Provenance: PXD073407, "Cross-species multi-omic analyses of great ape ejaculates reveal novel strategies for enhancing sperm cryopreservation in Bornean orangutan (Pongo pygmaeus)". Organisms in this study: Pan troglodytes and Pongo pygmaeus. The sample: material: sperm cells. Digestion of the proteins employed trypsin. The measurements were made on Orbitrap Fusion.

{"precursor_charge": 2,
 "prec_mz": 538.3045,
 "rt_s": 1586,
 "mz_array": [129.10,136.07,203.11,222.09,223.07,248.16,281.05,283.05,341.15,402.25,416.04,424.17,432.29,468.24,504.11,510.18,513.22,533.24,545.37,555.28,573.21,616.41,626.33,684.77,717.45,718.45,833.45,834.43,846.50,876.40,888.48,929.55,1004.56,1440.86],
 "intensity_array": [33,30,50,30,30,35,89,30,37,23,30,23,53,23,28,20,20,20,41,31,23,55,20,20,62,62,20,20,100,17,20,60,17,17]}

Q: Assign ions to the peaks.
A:
mz,ion
248.16,y2+ +TK
545.37,y5+ +ILA
616.41,y6+ +A
717.45,y7+ +T
846.50,y8+ +E
1004.56,y10+ +GT
341.15,b4-H2O+
513.22,b6-H2O+

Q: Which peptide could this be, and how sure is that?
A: AGTETAILATK
Assignment confidence: firm, 99%
Lower-ranked matches: none in contention

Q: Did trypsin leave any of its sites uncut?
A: None present.

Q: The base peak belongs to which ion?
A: What appears at m/z 846.50 is y8+, namely the last 8 residues (ETAILATK), charge 1+.